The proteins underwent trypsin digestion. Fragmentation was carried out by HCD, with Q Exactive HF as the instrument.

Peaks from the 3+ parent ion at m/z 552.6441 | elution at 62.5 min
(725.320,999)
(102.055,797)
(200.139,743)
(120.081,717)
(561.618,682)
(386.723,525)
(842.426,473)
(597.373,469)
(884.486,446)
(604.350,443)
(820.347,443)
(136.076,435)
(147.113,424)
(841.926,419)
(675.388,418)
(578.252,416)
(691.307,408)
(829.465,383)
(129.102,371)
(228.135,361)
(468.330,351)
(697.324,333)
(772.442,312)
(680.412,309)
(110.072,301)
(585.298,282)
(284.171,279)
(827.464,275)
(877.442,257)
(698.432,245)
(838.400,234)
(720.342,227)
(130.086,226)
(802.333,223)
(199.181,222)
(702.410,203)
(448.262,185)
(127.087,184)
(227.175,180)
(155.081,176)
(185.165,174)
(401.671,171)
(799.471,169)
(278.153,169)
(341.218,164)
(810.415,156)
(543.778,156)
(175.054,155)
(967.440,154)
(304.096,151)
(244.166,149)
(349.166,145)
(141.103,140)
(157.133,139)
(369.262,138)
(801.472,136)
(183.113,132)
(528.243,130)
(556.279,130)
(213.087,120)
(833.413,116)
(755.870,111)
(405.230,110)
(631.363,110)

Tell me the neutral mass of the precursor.
Neutral mass = 3 × (m/z − 1.00728) = 1654.910 Da.

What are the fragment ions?
* 147.113 = y1 +K
* 278.153 = y2 +M
* 448.262 = y4 +AV
* 604.350 = y6 +GV
* 675.388 = y7 +A
* 772.442 = y8 +P
* 386.723 = y8(2+)
* 829.465 = y9 +G
* 369.262 = b3 +RVL
* 468.330 = b4 +V
* 597.373 = b5 +E
* 827.464 = b7 +TE
* 884.486 = b8 +G
* 129.102 = y1-18
* 130.086 = y1-17
* 120.081 = b2-17(2+)
* 680.412 = b6-18
* 405.230 = b7-18(2+)
* 799.471 = a7
* 228.135 = internal AGV
* 102.055 = immonium E

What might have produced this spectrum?
RVLVETEGPAGVAVMK
P(correct): 0.99
Runners-up: none found
Probably co-isolated: NRGFCFLEYEDHK (3+), giving y2 284.171, y4 528.243, b5 578.252, y5 691.307, b6 725.320, y6 820.347, b7 838.400